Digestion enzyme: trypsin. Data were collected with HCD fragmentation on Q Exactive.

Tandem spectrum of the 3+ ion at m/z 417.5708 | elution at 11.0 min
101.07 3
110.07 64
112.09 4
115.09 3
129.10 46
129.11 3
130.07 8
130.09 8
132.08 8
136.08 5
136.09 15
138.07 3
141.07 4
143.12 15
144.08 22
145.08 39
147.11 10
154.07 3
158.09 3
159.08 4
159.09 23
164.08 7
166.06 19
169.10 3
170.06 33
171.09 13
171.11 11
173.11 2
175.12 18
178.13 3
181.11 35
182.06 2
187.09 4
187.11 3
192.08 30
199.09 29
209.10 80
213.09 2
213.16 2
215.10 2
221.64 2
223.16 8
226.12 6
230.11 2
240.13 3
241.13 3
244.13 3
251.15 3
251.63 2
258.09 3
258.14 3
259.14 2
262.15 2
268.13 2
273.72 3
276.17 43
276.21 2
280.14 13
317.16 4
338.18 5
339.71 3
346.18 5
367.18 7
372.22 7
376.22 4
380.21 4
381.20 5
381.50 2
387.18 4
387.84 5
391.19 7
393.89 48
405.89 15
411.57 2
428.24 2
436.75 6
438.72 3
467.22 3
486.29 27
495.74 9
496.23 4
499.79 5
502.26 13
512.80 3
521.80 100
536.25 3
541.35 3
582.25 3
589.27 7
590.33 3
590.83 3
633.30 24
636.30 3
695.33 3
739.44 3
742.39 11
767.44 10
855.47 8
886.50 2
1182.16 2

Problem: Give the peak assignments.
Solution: H immonium at 110.07; R-NH3 immonium at 112.09; R immonium at 129.11; int AV-CO at 143.12; y1-NH3 at 158.09; int AV at 171.11; y1 at 175.12; a2 at 181.11; b2 at 209.10; int VI at 213.16; y4(2+) at 251.63; y2-NH3 at 259.14; y2 at 276.17; b3 at 280.14; y6(2+) at 380.21; y10(3+) at 393.89; parent-H2O(3+) at 411.57; y7-NH3(2+) at 428.24; y7(2+) at 436.75; y8(2+) at 486.29; y4 at 502.26; y9-H2O(2+) at 512.80; y9(2+) at 521.80; y10(2+) at 590.33; y10(2+) iso1 at 590.83; y6-NH3 at 742.39; y7-NH3 at 855.47

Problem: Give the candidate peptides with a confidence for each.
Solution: AHAVITRPETR (confidence 0.99)